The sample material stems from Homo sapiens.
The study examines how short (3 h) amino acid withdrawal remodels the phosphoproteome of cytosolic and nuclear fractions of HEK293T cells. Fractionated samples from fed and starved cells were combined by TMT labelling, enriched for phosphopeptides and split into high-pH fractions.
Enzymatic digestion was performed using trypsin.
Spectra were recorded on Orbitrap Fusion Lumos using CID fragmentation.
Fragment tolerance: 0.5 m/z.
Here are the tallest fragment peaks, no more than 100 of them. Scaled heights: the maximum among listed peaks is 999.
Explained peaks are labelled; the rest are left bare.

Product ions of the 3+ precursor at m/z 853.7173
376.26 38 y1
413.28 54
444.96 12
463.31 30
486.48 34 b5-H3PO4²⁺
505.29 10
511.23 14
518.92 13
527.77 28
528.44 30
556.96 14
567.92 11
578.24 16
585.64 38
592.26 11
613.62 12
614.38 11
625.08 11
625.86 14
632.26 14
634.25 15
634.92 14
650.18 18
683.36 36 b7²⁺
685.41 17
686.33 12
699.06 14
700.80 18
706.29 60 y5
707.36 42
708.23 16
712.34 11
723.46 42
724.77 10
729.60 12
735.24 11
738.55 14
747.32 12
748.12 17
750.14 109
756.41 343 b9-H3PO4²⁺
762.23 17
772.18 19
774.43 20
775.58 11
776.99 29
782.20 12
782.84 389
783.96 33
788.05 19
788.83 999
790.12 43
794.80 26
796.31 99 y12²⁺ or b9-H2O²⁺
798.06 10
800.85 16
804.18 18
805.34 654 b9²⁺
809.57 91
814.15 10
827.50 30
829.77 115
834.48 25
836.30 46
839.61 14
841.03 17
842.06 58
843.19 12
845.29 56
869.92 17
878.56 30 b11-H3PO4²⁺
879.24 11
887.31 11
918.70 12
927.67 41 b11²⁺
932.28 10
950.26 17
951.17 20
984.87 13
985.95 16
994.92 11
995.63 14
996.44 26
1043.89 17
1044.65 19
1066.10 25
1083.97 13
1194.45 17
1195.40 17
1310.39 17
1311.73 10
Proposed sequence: (tmt)-K(tmt)AT(ph)ETT(ph)DEDEDGGSEK(tmt)
Match confidence: about even, 50%
Competing matches: (tmt)-K(tmt)ATET(ph)T(ph)DEDEDGGSEK(tmt) - less likely, 30%; (tmt)-K(tmt)AT(ph)ET(ph)TDEDEDGGSEK(tmt) - less likely, 15%
The peaks do not settle the modification site.
Protein: Lysine-specific histone demethylase 2 (KDM1B, Q8NB78)
Protein's organism: Homo sapiens
Observed mass: 2558.130 Da